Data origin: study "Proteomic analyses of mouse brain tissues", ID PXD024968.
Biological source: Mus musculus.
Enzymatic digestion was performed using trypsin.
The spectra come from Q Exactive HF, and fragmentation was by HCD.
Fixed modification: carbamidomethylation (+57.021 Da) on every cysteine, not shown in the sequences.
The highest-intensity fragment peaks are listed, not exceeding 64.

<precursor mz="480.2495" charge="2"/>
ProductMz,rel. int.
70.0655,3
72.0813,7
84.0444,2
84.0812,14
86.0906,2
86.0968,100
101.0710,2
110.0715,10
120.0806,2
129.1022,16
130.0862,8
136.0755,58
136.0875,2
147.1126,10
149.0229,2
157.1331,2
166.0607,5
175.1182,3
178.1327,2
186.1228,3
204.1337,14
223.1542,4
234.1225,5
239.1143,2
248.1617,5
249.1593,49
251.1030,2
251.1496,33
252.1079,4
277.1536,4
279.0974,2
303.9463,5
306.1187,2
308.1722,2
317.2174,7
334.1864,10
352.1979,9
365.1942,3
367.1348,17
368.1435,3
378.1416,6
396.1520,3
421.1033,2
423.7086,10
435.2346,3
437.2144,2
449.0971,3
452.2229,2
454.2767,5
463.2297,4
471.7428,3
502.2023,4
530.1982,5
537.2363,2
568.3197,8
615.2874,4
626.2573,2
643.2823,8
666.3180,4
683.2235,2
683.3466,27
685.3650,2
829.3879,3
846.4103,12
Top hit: LYDNHLGK
Confidence in the match: very strong
PTMs: none; Formula: C43H66N12O13; Precursor mass error: -2.9 ppm; Cleavages seen: 7 of 7
Annotated peaks:
immonium K-17	84.0812
immonium L/I	86.0968
immonium H	110.0715
y1-18	129.1022
y1-17	130.0862
immonium Y	136.0755
y1	147.1126
y2-18	186.1228
y2	204.1337
internal HL-28	223.1542
a2	249.1593
internal YD-28	251.1030
internal HL	251.1496
internal NH	252.1079
b2	277.1536
internal YD	279.0974
internal HLG	308.1722
y3	317.2174
internal NHL	365.1942
internal DNH	367.1348
y7^2	423.7086
y4	454.2767
internal YDNH	530.1982
y5	568.3197
a5	615.2874
b5-17	626.2573
b5	643.2823
y6-17	666.3180
y6	683.3466
y7-17	829.3879
y7	846.4103